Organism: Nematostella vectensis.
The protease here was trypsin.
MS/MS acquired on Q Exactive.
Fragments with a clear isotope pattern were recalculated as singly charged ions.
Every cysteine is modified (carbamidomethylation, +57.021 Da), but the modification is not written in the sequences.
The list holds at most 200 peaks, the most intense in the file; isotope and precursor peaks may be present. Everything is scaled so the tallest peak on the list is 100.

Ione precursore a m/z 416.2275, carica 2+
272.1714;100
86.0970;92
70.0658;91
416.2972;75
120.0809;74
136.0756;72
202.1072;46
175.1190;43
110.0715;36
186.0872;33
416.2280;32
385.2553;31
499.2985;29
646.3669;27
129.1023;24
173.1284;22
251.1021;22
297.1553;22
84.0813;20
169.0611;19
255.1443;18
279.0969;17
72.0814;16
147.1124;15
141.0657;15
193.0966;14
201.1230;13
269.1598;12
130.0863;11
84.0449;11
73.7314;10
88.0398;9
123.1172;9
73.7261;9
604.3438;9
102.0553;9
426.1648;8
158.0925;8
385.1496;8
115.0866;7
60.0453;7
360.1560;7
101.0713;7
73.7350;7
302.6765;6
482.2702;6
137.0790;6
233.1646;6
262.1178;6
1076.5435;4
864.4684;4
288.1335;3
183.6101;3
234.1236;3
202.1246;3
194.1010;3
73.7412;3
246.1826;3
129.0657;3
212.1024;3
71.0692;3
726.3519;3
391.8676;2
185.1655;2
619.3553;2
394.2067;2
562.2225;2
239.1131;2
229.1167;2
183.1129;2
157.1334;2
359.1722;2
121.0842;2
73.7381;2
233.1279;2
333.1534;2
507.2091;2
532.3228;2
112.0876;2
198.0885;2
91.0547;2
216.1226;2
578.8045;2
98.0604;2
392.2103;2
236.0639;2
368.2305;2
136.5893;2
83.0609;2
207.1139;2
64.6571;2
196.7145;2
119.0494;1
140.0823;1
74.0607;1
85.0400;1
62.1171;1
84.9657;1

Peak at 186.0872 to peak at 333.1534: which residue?
Taking the difference yields 147.0662, in agreement with phenylalanine (F), residue mass 147.0684.

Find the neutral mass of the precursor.
830.440 Da; that is (m/z − 1.00728) times 2.

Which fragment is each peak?
y1 = 175.1190, y2 = 272.1714, y3 = 385.2553, y4 = 499.2985, y5 = 646.3669, b2 = 186.0872, b3 = 333.1534, y2-NH3 = 255.1443, y3-NH3 = 368.2305, y4-NH3 = 482.2702, b2-NH3 = 169.0611, a2 = 158.0925, p^2 = 416.2280, int(NF-CO) = 234.1236, int(NF) = 262.1178, imm P = 70.0658, imm L/I = 86.0970, imm R-NH3 = 112.0876, imm F = 120.0809, imm P 13C = 71.0692, imm F 13C = 121.0842

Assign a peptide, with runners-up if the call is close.
ANFNLPR
How sure: 0.98

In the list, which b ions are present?
b2 and b3.

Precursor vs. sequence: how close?
Calculation gives m/z 416.2272, hence an error of +0.7 ppm.

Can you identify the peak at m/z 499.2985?
m/z 499.2985 is identified as y4, representing the last 4 residues (NLPR), charge 1+.

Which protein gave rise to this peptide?
Large ribosomal subunit protein uL4 C-terminal domain-containing protein (NEMVEDRAFT_v1g237610, A7SZ61), residues 273 to 279.